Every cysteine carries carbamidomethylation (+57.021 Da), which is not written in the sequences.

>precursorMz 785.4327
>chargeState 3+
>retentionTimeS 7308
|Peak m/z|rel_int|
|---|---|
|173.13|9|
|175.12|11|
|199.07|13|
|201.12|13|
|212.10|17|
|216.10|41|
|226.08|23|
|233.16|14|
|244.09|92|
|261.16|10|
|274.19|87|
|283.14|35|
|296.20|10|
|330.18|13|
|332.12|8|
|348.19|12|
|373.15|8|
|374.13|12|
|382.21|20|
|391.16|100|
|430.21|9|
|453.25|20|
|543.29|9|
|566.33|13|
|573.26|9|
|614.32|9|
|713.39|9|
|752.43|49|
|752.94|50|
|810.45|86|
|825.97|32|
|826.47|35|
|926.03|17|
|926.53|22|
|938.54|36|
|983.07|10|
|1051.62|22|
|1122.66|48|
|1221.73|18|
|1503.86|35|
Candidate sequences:
1) NEFLSIFPNAVAIKPVAGPDVR | confident
Modified residues: none
Chemical formula: C109H172N28O30
Calculated mass: 2353.2794 Da
Error: -1.3 ppm
Bonds covered: 15 of 21
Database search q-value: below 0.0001
Protein match: DUF1523 domain-containing protein (SPO3320, Q5LN92)
Protein's organism: Ruegeria pomeroyi
Observed mass: 2353.276 Da
Stretches of unproven order: N1-E2, S5-I6, P8-A10, G18-D20
Fragment assignments: 173.13 (int(LS-CO)) | 175.12 (y1) | 201.12 (int(LS)) | 212.10 (int(PN)) | 216.10 (a2) | 226.08 (b2-H2O) | 233.16 (int(FL-CO)) | 244.09 (b2) | 261.16 (int(FL)) | 274.19 (y2) | 283.14 (int(PNA)) | 348.19 (y7-H2O²⁺) | 373.15 (b3-H2O) | 374.13 (b3-NH3) | 382.21 (int(PNAV)) | 391.16 (b3) | 430.21 (int(FPNA)) | 453.25 (int(PNAVA)) | 543.29 (y5) | 566.33 (int(PNAVAI)) | 573.26 (b5-H2O) | 614.32 (y6) | 713.39 (y7) | 752.43 (y15²⁺) | 752.94 (y15²⁺ isotope) | 810.45 (y8) | 825.97 (y16²⁺) | 826.47 (y16²⁺ isotope) | 926.03 (y18²⁺) | 926.53 (y18²⁺ isotope) | 938.54 (y9) | 1051.62 (y10) | 1122.66 (y11) | 1221.73 (y12) | 1503.86 (y15)

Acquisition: Species listed for the study: Alteromonas macleodii and Ruegeria pomeroyi DSS-3. Sample conditions: strain: DSS-3; material: cells; medium: acetate. Proteins were digested with trypsin. Acquisition instrument: Orbitrap Fusion.